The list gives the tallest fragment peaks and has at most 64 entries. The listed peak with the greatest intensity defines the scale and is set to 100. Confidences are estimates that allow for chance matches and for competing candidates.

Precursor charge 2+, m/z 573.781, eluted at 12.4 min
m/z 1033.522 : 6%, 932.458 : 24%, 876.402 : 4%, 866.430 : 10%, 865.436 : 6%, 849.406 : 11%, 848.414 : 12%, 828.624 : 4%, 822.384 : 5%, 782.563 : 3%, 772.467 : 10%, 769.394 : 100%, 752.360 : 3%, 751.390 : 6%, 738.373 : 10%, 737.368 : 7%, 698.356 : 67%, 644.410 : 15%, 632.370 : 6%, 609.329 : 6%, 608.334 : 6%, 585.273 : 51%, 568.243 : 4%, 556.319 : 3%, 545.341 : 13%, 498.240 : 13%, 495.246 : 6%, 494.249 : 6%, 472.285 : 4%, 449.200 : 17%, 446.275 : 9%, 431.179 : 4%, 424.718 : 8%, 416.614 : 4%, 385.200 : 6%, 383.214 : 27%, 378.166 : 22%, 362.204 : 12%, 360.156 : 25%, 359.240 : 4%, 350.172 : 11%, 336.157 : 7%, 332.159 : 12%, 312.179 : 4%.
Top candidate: (+42.01)-ATYALSDAHR (prob. 99%)
Mods: acetylation on the N-terminus
Intensity explained: 65%
Stretches of unproven order: A1-T2, H9-R10
What each peak is:
m/z 1033.522 : 6% = none, 932.458 : 24% = y8, 876.402 : 4% = none, 866.430 : 10% = none, 865.436 : 6% = none, 849.406 : 11% = none, 848.414 : 12% = none, 828.624 : 4% = none, 822.384 : 5% = none, 782.563 : 3% = none, 772.467 : 10% = none, 769.394 : 100% = y7, 752.360 : 3% = y7-NH3, 751.390 : 6% = y7-H2O, 738.373 : 10% = none, 737.368 : 7% = none, 698.356 : 67% = y6, 644.410 : 15% = none, 632.370 : 6% = none, 609.329 : 6% = none, 608.334 : 6% = none, 585.273 : 51% = y5, 568.243 : 4% = y5-NH3, 556.319 : 3% = none, 545.341 : 13% = none, 498.240 : 13% = y4, 495.246 : 6% = none, 494.249 : 6% = none, 472.285 : 4% = none, 449.200 : 17% = b4, 446.275 : 9% = none, 431.179 : 4% = none, 424.718 : 8% = none, 416.614 : 4% = none, 385.200 : 6% = y7(2+), 383.214 : 27% = y3, 378.166 : 22% = b3, 362.204 : 12% = none, 360.156 : 25% = b3-H2O, 359.240 : 4% = none, 350.172 : 11% = a3, 336.157 : 7% = TYA internal, 332.159 : 12% = none, 312.179 : 4% = y2.

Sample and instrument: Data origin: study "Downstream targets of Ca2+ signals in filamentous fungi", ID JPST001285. Sample conditions: organism: Aspergillus nidulans. The protease used was trypsin. Setup: Q Exactive, HCD.